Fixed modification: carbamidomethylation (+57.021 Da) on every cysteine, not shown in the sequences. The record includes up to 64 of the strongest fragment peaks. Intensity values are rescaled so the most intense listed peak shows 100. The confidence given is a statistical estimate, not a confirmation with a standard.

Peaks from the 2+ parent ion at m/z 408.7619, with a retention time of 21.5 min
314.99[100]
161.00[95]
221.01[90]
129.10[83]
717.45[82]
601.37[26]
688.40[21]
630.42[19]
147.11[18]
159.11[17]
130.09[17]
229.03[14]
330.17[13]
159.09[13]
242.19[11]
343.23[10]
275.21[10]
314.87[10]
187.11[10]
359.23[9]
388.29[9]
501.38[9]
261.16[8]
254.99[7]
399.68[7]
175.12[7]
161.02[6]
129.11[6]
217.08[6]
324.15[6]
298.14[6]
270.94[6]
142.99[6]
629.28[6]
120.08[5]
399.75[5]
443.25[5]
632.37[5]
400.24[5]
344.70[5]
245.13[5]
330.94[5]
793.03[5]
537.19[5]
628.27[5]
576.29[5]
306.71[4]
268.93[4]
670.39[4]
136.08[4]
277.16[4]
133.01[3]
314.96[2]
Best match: VSEILKK, 0.99
Mods: none | Cleavages seen: 6 of 6 | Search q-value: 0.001 | Taxon: Homo sapiens | Measured neutral mass: 815.509 Da | Residues whose order the peaks leave open: none
Explained peaks:
129.10	y(1)-H2O
130.09	y(1)-NH3
147.11	y(1)
159.11	a(2)
187.11	b(2)
275.21	y(2)
298.14	b(3)-H2O
306.71	y(5)-H2O++
330.17	int SEI
359.23	y(6)++
388.29	y(3)
399.75	parent-H2O++
400.24	parent-NH3++
443.25	int SEIL
501.38	y(4)
630.42	y(5)
717.45	y(6)

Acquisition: The sample was prepared from Homo sapiens. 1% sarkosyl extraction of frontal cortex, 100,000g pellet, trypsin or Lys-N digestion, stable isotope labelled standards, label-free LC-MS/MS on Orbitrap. Experimental condition: material: frontal cortex; clinical group: Alzheimer's disease. The sample was digested using trypsin. Spectra from Orbitrap Eclipse, fragmentation method HCD.